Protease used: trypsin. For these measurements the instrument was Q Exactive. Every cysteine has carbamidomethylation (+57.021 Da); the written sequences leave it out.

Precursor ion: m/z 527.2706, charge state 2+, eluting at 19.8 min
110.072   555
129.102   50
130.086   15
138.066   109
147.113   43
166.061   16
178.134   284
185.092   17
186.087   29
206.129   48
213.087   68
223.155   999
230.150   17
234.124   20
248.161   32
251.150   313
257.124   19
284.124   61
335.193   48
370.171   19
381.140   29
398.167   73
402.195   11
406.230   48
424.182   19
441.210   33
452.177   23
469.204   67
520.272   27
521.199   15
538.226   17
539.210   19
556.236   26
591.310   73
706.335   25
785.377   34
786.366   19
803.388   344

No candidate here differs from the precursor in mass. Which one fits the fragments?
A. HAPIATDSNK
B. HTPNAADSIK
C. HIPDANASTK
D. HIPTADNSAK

Answer: C
b and y ion matches: 1 for A, 1 for B, 10 for C and 5 for D.

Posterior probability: 99%
Marked peaks:
  110.072 imm. H
  129.102 y1-H2O
  130.086 y1-NH3
  147.113 y1
  185.092 int PD-CO
  186.087 int AN
  213.087 int PD
  223.155 a2
  230.150 y2-H2O
  248.161 y2
  251.150 b2
  257.124 int ANA
  284.124 int PDA
  335.193 y3
  398.167 int PDAN
  402.195 y8(2+)
  406.230 y4
  469.204 int PDANA
  520.272 y5
  556.236 int PDANAS
  591.310 y6
  706.335 y7
  785.377 y8-H2O
  786.366 y8-NH3
  803.388 y8